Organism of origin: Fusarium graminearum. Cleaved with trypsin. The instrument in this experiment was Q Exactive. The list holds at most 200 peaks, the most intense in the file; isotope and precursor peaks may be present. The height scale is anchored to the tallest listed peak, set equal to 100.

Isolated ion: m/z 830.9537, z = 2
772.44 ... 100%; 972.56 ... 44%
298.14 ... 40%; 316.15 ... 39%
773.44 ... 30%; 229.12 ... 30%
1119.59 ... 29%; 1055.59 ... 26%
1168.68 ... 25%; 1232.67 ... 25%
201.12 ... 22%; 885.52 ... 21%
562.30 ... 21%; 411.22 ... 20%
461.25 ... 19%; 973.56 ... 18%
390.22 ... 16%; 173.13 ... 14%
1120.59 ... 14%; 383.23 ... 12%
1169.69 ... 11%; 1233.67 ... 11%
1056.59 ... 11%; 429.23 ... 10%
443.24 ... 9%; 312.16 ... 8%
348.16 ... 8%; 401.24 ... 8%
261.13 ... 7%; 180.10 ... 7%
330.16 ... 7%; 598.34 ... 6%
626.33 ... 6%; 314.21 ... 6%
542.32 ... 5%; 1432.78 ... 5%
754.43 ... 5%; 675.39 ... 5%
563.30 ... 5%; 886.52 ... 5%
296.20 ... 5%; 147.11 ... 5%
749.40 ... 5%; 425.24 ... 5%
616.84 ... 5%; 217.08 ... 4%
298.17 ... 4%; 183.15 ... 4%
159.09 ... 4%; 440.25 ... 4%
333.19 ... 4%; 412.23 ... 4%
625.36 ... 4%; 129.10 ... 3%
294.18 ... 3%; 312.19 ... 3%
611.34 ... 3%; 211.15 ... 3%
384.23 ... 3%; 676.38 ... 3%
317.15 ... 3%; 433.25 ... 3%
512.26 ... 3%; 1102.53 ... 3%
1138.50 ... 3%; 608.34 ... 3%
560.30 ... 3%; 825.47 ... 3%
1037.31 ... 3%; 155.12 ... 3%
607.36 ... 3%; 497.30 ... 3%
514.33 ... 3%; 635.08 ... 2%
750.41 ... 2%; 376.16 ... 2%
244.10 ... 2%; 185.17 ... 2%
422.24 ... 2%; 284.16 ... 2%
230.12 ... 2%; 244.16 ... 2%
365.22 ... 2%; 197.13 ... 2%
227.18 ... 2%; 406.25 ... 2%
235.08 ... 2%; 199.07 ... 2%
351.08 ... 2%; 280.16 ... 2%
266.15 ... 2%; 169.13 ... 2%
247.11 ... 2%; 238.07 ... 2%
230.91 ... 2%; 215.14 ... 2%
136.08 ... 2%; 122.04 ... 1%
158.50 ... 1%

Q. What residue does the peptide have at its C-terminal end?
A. K, lysine.

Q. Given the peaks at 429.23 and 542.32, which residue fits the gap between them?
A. Observed difference: 113.09. Matching residue: leucine or isoleucine (L/I). Residue mass: 113.08.

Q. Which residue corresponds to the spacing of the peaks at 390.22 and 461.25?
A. The residue matching the gap of 71.03 is alanine (A), residue mass 71.04.

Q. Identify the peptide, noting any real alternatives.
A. {"VESILM[+15.9949]SLPLTAGWK": "99%"}

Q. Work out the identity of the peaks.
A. y7 at 772.44, y9 at 972.56, b3-H2O at 298.14, b3 at 316.15, y7 M+1 at 773.44, b2 at 229.12, y10 at 1119.59, y10-CH4SO at 1055.59, y11-CH4SO at 1168.68, y11 at 1232.67, a2 at 201.12, y8 at 885.52, y5 at 562.30, b4-H2O at 411.22, y4 at 461.25, y9 M+1 at 973.56, y3 at 390.22, y10 M+1 at 1120.59, internal PLTA at 383.23, y11 M+1 at 1233.67, y10-CH4SO M+1 at 1056.59, b4 at 429.23, y4-H2O at 443.24, internal ESI-H2O at 312.16, internal LM[+15.9949]S at 348.16, a4 at 401.24, internal LM[+15.9949] at 261.13, internal ESI at 330.16, internal PLTAGW at 626.33, internal SIL at 314.21, b5 at 542.32, y13 at 1432.78, y7-H2O at 754.43, y6 at 675.39, y5 M+1 at 563.30, y8 M+1 at 886.52, internal SIL-H2O at 296.20, y1 at 147.11, y11++ at 616.84, internal ES at 217.08, internal LP-CO at 183.15, imm(W) at 159.09, internal PLTAG at 440.25, y2 at 333.19, b4-H2O M+1 at 412.23, y1-H2O at 129.10, internal PLT-H2O at 294.18, internal PLT at 312.19, internal LP at 211.15, internal PLTA M+1 at 384.23, b3 M+1 at 317.15, y10++ at 560.30, b8-CH4SO at 825.47, a5 at 514.33, b2 M+1 at 230.12, internal LT-H2O at 197.13, internal IL at 227.18, internal M[+15.9949]S at 235.08, internal ES-H2O at 199.07, internal LT at 215.14

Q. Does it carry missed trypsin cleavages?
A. It has none.

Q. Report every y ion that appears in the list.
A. y1, y2, y3, y4, y5, y6, y7, y8, y9, y10, y11 and y13.

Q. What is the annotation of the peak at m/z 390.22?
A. m/z 390.22 is y3: the last 3 residues (GWK), charge 1+.

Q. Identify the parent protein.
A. coproporphyrinogen oxidase (MDCFG202_LOCUS117588, A0A8H3JSV0, Gibberella zeae), residues 369 to 383; it is shared, with other genes numbering 1.